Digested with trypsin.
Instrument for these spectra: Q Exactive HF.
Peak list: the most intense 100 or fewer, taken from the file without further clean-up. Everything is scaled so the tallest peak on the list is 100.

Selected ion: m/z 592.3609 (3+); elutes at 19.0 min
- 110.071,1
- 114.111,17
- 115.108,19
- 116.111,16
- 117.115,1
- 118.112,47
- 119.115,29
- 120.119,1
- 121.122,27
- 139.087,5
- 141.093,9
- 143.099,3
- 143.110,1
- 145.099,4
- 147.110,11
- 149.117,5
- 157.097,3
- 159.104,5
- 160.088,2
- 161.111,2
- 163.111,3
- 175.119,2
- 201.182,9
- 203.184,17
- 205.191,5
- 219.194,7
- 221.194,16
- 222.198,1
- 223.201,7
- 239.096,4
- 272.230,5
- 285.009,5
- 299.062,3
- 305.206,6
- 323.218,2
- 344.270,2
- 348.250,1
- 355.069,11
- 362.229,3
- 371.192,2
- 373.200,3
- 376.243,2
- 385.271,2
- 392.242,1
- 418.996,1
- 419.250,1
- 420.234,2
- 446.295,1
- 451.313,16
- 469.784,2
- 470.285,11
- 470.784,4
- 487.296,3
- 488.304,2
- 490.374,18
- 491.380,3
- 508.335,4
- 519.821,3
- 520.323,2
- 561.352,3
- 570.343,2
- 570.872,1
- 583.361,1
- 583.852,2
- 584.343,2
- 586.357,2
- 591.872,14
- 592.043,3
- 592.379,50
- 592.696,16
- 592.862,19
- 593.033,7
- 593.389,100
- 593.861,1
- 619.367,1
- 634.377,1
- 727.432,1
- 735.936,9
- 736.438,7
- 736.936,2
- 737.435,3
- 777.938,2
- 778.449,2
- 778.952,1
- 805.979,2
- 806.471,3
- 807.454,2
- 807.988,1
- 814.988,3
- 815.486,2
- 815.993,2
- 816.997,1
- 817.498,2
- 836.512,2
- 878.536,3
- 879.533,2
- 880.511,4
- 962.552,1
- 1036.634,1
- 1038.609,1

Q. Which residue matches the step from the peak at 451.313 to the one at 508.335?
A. A gap of 57.022 fits glycine (G), residue mass 57.021.

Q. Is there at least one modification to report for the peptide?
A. Yes; an iTRAQ 8-plex tag on the N-terminus, an iTRAQ 8-plex tag on K2 and an iTRAQ 8-plex tag on K8.

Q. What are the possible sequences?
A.
1. (itraq8)-SK(itraq8)DVTQGK(itraq8) (99%)

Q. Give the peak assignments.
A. {"451.313": "y1", "508.335": "y2", "836.512": "y5", "392.242": "b1", "470.285": "b3++", "519.821": "b4++", "570.343": "b5++", "634.377": "b6++", "619.367": "y3-NH3", "586.357": "prec-H2O+++", "114.111": "tag reporter", "115.108": "tag reporter", "116.111": "tag reporter", "117.115": "tag reporter", "118.112": "tag reporter", "119.115": "tag reporter", "120.119": "tag reporter", "121.122": "tag reporter", "470.784": "b3++ isotope", "520.323": "b4++ isotope"}

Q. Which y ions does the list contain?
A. y1, y2 and y5.

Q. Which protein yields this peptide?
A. C-type lectin (B2KNK9), residues 78 to 85.

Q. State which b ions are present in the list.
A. b1, b3, b4, b5 and b6.

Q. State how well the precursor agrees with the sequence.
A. Computed m/z 592.3645, giving -6.1 ppm error.